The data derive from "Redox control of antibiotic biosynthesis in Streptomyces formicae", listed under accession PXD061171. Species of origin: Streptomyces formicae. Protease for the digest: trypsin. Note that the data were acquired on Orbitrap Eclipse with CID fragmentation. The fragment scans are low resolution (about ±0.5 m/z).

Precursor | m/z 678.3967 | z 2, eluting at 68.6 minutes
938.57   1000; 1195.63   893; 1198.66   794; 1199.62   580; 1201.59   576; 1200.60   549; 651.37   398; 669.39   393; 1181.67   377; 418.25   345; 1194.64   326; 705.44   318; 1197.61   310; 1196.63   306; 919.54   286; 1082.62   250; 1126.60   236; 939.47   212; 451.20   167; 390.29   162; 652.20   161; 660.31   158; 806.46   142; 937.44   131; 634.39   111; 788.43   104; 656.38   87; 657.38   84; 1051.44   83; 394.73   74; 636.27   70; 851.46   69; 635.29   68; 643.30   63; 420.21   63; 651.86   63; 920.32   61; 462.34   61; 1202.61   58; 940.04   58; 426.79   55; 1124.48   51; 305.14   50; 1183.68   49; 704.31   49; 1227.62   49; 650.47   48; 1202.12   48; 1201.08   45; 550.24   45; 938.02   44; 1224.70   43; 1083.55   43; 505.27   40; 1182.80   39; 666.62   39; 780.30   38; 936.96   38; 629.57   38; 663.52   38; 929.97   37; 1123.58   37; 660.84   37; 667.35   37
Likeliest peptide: [+304.2071]-ISAETLYVR
ID confidence: 99%
PTMs: a TMTpro tag on the N-terminus
Monoisotopic mass: 1354.7781 Da
Error: +0.5 ppm
Intensity explained: 39%
Bonds covered: 7 of 8
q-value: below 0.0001
Neutral mass: 1354.779 Da
Residues the ladder does not order: A3-E4
Peak assignments: a1+ (390.29) | b1+ (418.25) | y3-NH3+ (420.21) | b2+ (505.27) | y4+ (550.24) | y5-NH3+ (634.39) | y5+ (651.37) | prec-H2O++ (669.39) | b4+ (705.44) | b5-H2O+ (788.43) | b5+ (806.46) | y7+ (851.46) | b6+ (919.54) | y8+ (938.57) | y8+ M+1 (939.47) | b7+ (1082.62) | b7+ M+1 (1083.55) | b8+ (1181.67) | b8+ M+1 (1182.80)